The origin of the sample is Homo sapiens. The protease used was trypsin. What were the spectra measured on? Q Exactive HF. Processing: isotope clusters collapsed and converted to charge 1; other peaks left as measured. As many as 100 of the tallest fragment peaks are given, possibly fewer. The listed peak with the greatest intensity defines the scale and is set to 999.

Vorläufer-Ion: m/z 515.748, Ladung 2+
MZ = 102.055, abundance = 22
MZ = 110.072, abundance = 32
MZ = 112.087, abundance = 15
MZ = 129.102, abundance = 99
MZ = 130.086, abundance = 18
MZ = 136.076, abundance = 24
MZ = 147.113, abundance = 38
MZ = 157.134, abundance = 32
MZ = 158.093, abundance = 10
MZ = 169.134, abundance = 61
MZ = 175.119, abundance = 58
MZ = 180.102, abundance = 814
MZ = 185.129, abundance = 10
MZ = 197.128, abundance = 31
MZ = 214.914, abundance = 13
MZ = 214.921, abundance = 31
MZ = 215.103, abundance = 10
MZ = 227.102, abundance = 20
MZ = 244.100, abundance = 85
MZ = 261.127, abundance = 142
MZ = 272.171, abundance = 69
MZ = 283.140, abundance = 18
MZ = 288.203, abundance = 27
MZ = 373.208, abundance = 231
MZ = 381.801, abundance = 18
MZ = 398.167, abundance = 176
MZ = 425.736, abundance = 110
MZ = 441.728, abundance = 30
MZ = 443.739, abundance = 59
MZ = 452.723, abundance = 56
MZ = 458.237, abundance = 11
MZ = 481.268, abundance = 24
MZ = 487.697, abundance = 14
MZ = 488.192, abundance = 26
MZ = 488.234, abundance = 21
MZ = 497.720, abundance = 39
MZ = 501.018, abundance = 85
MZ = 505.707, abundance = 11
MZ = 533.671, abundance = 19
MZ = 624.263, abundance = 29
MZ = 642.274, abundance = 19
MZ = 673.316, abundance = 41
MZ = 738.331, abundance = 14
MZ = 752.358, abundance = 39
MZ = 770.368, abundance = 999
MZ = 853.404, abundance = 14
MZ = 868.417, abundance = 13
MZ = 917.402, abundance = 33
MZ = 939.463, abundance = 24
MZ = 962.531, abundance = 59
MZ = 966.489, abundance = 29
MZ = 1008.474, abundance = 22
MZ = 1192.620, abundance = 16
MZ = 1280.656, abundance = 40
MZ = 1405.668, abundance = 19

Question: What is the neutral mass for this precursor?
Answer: It is 1029.481 Da, since (m/z − 1.00728) × 2 gives that value.

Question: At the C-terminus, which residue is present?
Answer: K = lysine.

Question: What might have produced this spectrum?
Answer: LM[Oxidation]PGQDPEK, probability 0.99

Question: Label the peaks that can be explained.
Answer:
770.368 → y(7)
373.208 → y(3)
398.167 → internal PGQD
261.127 → b(2)
129.102 → y(1)-H2O
673.316 → y(6)
752.358 → y(7)-H2O
147.113 → y(1)
917.402 → y(8)
197.128 → b(2)-CH4SO
624.263 → internal PGQDPE
102.055 → immonium E
488.234 → y(4)
130.086 → y(1)-NH3
283.140 → internal PGQ
853.404 → y(8)-CH4SO

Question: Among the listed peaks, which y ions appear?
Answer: y1, y3, y4, y6, y7 and y8.

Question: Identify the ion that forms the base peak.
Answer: m/z 770.368 is y(7): the last 7 residues (PGQDPEK), charge 1+.

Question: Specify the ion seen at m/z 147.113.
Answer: Assignment for m/z 147.113: y(1), i.e. the last residue (K), charge 1+.

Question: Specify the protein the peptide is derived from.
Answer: Peptidyl-prolyl cis-trans isomerase FKBP10 (FKBP10, Q96AY3), residues 537 to 545.